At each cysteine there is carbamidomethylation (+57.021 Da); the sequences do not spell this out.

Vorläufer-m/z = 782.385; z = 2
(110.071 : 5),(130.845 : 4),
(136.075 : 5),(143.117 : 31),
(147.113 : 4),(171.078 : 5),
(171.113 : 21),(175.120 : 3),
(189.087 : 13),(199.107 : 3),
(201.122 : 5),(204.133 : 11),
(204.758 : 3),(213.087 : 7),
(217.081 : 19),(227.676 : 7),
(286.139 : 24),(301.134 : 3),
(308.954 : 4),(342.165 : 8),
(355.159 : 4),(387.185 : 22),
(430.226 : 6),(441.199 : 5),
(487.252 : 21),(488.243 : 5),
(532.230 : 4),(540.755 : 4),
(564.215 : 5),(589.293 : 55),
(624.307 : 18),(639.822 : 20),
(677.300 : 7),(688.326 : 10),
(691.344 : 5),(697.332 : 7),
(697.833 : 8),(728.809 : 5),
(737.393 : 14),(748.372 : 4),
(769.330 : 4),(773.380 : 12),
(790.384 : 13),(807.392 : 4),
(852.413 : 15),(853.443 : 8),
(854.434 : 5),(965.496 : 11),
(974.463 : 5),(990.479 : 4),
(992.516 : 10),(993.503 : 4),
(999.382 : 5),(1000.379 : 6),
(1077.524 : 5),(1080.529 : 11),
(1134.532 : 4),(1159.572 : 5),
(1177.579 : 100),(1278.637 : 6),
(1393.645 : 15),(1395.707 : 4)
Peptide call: GIDTPDIDIHGPEGK, 99%
PTMs: none | Matched intensity: 76% | Backbone bonds with an ion: 12 of 14 | From protein: Neuroblast differentiation-associated protein AHNAK (AHNAK, Q09666) | Protein's organism: Homo sapiens
Peak assignments:
mz,ion
110.071,imm(H)
143.117,a2
147.113,y1
171.113,b2
189.087,int. DT-CO
199.107,int. TP
204.133,y2
213.087,int. PD
217.081,int. DT
286.139,b3
387.185,b4
430.226,y4
441.199,int. PDID
487.252,y5
589.293,y11 2+
624.307,y6
639.822,y12 2+
688.326,y13-H2O 2+
697.332,y13 2+
697.833,y13 2+ isotope
737.393,y7
773.380,parent-H2O 2+
852.413,y8
965.496,y9
1077.524,b10
1080.529,y10
1134.532,b11
1159.572,y11-H2O
1177.579,y11
1278.637,y12
1393.645,y13

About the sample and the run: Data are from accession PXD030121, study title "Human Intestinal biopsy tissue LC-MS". Sample from Homo sapiens. Experimental condition: material: colon biopsy tissue; clinical group: severe ulcerative colitis; treatment: none (no infliximab history). The peptides result from digestion with trypsin. The instrument in this experiment was Orbitrap Exploris 480; ions were fragmented by HCD.